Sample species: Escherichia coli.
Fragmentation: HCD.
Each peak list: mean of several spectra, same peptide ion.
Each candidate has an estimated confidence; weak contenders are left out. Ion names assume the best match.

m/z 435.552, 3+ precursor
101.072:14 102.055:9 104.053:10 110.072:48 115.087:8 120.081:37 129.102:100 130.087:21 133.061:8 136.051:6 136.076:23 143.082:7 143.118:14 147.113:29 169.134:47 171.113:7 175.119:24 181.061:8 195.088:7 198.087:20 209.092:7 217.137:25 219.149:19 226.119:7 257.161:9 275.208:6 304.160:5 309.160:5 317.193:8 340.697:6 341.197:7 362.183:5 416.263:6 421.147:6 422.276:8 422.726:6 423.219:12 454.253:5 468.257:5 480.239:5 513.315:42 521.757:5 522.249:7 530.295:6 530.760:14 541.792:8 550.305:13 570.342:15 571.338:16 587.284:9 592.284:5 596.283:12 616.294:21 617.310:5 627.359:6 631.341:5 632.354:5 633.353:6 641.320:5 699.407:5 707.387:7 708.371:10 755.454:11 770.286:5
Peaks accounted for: 147.113 -> y1 | 275.208 -> y2 | 422.276 -> y3 | 707.387 -> y7 | 422.726 -> y8^2 | 480.239 -> y9^2 | 530.760 -> y10^2 | 596.283 -> y11^2 | 129.102 -> y1-H2O | 130.087 -> y1-NH3 | 521.757 -> y10-H2O^2 | 522.249 -> y10-NH3^2 | 587.284 -> y11-H2O^2 | 217.137 -> a2 | 104.053 -> immonium M | 110.072 -> immonium H | 120.081 -> immonium F
First choice: LMTN(+0.98)HGGGNFKK
Assignment confidence: 70%
Lower-ranked matches: LMTNHGGGN(+0.98)FKK (confidence 30%)
Protein match: Histidine--tRNA ligase (hisS, P60906) | Location: 360-371